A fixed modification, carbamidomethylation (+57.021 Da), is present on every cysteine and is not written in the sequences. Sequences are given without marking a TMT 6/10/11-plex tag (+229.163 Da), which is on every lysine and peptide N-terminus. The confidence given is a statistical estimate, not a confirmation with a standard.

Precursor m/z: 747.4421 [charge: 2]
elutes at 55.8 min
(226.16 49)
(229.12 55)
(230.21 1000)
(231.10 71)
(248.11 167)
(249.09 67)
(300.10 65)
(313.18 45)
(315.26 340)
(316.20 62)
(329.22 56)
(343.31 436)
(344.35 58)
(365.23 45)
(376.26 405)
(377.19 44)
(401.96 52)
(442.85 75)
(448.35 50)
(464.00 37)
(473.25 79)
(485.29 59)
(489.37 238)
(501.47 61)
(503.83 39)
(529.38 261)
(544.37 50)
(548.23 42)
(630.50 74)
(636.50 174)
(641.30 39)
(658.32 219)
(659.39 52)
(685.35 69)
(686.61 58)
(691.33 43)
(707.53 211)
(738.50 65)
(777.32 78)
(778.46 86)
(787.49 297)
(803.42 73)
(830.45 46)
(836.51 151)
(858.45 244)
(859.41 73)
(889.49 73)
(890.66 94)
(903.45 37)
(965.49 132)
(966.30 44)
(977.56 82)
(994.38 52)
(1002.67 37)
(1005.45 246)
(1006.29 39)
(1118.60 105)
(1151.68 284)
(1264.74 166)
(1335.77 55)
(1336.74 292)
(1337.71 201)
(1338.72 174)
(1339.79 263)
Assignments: 376.26: y1 +K, 489.37: y2 +L, 636.50: y3 +F, 707.53: y4 +A, 836.51: y5 +E, 965.49: y6 +E, 1151.68: y7 +W, 343.31: b1 +L, 529.38: b2 +W, 658.32: b3 +E, 787.49: b4 +E, 858.45: b5 +A, 1005.45: b6 +F, 1118.60: b7 +L, 315.26: a1, 501.47: a2, 630.50: a3, 830.45: a5, 977.56: a6, 738.50: parent-H2O^2, 377.19: y1 iso1, 659.39: b3 iso1, 859.41: b5 iso1, 966.30: y6 iso1, 1006.29: b6 iso1
Peptide matches:
1) LWEEAFLK, probability 0.99
Chemical formula: C67[13C]8H114N12[15N]2O17 | Precursor mass error: +0.1 ppm | Share of listed intensity explained: 51% | Cleavages seen: 7 of 7 | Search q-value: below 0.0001 | Protein match: NPC1-like intracellular cholesterol transporter 1 (Npc1l1, Q6T3U4) | Position in protein: 591-598 | Taxon: Mus musculus

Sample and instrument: Taxon: Mus musculus. Proteolysis: trypsin. Measurements were performed with Orbitrap Eclipse as the instrument. Fragment m/z values are accurate only to about 0.5.